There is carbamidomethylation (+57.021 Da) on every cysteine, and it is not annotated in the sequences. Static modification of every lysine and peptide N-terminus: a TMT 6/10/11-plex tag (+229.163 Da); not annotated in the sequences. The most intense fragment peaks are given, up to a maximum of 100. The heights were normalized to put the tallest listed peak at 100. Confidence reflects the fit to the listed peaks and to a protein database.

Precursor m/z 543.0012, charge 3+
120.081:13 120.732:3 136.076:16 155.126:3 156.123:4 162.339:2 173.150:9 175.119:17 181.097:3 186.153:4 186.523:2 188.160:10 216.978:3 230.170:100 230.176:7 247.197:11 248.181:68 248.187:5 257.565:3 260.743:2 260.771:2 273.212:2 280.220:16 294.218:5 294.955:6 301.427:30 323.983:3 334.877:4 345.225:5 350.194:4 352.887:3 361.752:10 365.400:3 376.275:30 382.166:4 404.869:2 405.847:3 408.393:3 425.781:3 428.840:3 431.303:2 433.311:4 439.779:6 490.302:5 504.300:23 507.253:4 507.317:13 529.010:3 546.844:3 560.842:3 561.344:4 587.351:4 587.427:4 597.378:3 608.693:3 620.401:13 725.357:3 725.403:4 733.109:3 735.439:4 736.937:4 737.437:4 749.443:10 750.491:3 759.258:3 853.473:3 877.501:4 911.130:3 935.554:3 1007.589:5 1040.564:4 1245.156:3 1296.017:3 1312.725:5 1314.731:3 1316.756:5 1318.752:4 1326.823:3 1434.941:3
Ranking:
- KYQELMK, near certain
Modified residues: only the fixed ones
Error: +2.1 ppm
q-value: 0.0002
From protein: Progesterone immunomodulatory binding factor 1 (Pibf1, E9Q6K3)
Residues: 119-125
Taxon: Mus musculus
Fragment ions: 136.08 is Imm-Y, 230.17 is tag ion, 294.22 is b1(2+), 376.28 is y1, 439.78 is b3(2+), 504.30 is b4(2+), 507.32 is y2, 560.84 is b5(2+), 561.34 is b5(2+) isotope, 587.43 is b1, 620.40 is y3, 749.44 is y4, 750.49 is b2, 877.50 is y5, 1007.59 is b4, 1040.56 is y6

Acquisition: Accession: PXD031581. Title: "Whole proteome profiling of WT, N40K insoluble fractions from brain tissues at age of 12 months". Origin (species): Mus musculus. Proteins were cut into peptides with trypsin. MS2 spectra: HCD, acquired on Q Exactive HF.